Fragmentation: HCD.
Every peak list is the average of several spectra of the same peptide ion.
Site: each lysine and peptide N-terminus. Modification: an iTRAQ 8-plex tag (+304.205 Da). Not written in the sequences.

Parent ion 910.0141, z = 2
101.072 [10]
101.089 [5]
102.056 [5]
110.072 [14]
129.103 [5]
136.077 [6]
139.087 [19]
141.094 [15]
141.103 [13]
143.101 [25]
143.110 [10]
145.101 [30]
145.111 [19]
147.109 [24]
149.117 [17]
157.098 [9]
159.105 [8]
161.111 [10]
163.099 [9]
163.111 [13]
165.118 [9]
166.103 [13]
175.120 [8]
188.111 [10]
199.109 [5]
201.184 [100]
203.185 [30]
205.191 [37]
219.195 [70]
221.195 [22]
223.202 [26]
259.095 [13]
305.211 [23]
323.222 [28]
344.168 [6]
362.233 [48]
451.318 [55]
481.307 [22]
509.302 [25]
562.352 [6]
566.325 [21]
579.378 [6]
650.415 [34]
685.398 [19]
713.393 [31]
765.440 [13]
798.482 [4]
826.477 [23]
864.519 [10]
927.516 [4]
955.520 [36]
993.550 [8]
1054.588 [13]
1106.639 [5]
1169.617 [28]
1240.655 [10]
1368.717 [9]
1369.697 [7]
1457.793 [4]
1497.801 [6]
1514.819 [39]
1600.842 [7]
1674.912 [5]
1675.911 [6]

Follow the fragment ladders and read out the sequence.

Precursor: m/z 910.0141; charge: 2+; neutral mass: 1818.014 Da.

y-ion ladder, read starting at the C-terminus, from H2O plus a proton (19.018):
y1 451.318: +432.300 = K(+304.21)
y2 579.378: +128.060 = Q
y3 650.415: +71.037 = A
y4 765.440: +115.025 = D
y5 864.519: +99.079 = V
y6 993.550: +129.031 = E
y7 1106.639: +113.089 = L/I
y? 1457.793: +351.154 = unidentified residues
End of the y ladder to MH+: 361.23 = G with the terminal +304.21

b series (read from the N-terminus; start 1.007, a proton):
b1 362.233: +361.226 = G with the terminal +304.21
b2 509.302: +147.069 = F
b3 566.325: +57.023 = G
b4 713.393: +147.068 = F
b5 826.477: +113.084 = L/I
b6 955.520: +129.043 = E
b7 1054.588: +99.068 = V
b8 1169.617: +115.029 = D
b9 1240.655: +71.038 = A
b10 1368.717: +128.062 = Q
Remaining mass between the last b ion and MH+ - H2O: 432.29 = K(+304.21)

The matched sequence, GFGFLEVDAQK, has a theoretical mass of 1818.014 Da. The ladders do not distinguish L from I.

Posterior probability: 99%
Assignments: 101.072 = Imm-Q; 102.056 = Imm-E; 305.211 = whole tag; 362.233 = b1; 451.318 = y1; 481.307 = a2; 509.302 = b2; 562.352 = y2-NH3; 566.325 = b3; 579.378 = y2; 650.415 = y3; 685.398 = a4; 713.393 = b4; 765.440 = y4; 798.482 = a5; 826.477 = b5; 864.519 = y5; 927.516 = a6; 955.520 = b6; 993.550 = y6; 1054.588 = b7; 1106.639 = y7; 1169.617 = b8; 1240.655 = b9; 1368.717 = b10; 1457.793 = y10